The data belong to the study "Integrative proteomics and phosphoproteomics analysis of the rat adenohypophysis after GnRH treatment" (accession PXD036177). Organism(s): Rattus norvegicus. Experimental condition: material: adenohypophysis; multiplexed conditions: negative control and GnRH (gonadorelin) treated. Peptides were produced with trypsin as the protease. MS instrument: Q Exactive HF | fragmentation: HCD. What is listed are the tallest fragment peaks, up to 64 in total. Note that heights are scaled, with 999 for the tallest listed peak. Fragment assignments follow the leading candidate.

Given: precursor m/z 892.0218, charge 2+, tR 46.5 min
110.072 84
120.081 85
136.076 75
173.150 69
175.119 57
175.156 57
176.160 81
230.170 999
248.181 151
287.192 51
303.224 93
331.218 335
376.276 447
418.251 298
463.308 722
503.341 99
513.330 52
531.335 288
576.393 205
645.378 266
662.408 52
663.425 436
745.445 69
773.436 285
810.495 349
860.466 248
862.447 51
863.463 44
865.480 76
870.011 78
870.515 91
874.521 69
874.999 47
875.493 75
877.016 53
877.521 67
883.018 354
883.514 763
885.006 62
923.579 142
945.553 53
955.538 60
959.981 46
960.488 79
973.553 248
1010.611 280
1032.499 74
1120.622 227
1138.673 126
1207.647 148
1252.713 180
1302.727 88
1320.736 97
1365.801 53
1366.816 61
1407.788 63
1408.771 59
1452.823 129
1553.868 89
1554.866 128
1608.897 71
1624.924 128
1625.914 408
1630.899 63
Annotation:
mz,ion
376.276,y1 +K(tmt)
463.308,y2 +S
576.393,y3 +I
663.425,y4 +S
810.495,y5 +F
923.579,y6 +L
1010.611,y7 +S
1138.673,y8 +Q
1252.713,y9 +N
1365.801,y10 +L
1452.823,y11 +S
331.218,b1 +(tmt)-T
418.251,b2 +S
531.335,b3 +L
645.378,b4 +N
773.436,b5 +Q
860.466,b6 +S
973.553,b7 +L
1120.622,b8 +F
1207.647,b9 +S
1320.736,b10 +I
513.330,b3-H2O
955.538,b7-H2O
1302.727,b10-H2O
303.224,a1
503.341,a3
745.445,a5
945.553,a7
883.018,precursor-H2O^2
883.514,precursor-NH3^2
120.081,F immonium
230.170,tag ion
1366.816,y10 13C
Best match: (tmt)-TSLNQSLFSISK(tmt)
Reliability: confident, 99%
Molecular formula: C74[13C]8H137N17[15N]2O24; Error: -0.1 ppm; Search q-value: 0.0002; Stretches of unproven order: none